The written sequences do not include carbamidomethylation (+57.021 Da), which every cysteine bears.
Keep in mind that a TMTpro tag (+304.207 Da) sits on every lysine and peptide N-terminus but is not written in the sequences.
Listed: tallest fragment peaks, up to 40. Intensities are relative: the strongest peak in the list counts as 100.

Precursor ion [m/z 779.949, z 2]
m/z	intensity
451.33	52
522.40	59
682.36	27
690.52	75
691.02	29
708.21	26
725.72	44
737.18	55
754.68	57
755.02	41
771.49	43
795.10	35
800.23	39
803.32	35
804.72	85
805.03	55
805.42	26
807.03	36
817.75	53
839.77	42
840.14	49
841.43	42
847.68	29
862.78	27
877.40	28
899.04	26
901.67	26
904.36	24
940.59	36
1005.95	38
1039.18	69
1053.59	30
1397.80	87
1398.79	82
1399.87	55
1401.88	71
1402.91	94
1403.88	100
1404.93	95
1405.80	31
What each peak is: 841.43 = b5, 940.59 = b6 +V, 1053.59 = b7 +I
Proposed sequence: GSYTQVIFLAR, strong
Modifications: only the fixed ones
Cleavages seen: 3 of 10
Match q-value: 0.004
Precursor neutral mass: 1557.883 Da
Order not fixed by the main ion series: G1-Q5, F8-R11

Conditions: Derived from Macaca mulatta. Sample conditions: run type: fraction series; material: seminal fluid; mixed conditions: pre-THC, moderate THC, heavy THC and post-discontinuation samples plus pooled reference. enzyme=trypsin. Recorded on Orbitrap Fusion. MS2 resolution: low (0.5 m/z tolerance).